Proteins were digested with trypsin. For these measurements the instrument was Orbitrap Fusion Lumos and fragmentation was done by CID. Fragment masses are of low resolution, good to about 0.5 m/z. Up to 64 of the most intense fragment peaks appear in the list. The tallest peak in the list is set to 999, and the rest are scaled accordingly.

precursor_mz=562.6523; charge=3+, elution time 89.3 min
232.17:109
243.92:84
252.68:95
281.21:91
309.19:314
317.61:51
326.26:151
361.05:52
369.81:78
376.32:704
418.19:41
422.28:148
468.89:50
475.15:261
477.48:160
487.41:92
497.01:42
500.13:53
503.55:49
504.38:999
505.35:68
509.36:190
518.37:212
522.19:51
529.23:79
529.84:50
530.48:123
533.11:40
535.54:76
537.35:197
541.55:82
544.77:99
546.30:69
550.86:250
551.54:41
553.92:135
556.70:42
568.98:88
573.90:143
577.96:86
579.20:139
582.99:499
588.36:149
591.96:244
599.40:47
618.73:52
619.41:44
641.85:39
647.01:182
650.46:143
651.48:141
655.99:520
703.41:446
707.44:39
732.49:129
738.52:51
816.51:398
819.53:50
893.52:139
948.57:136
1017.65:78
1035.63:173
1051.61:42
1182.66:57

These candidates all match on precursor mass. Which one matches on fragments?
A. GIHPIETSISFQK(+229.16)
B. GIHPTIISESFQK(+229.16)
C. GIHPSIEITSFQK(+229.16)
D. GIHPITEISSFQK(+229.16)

B
The number of matched b and y ions is 17 for A, 19 for B, 16 for C and 16 for D.

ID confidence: 0.99
Peak labels: 504.38 y2, 376.32 y1, 655.99 b12++, 582.99 b11-H2O++, 475.15 b9++, 591.96 b11++, 518.37 b10++, 509.36 b10-H2O++, 647.01 b12-H2O++, 1035.63 b10, 326.26 y3++, 651.48 y3, 948.57 b9, 732.49 b7, 252.68 y2++, 487.41 y2-NH3, 1017.65 b10-H2O, 369.81 y4++, 505.35 y2 isotope, 1182.66 b11, 738.52 y4, 819.53 b8, 468.89 y6-H2O++, 619.41 b6, 556.70 precursor-H2O+++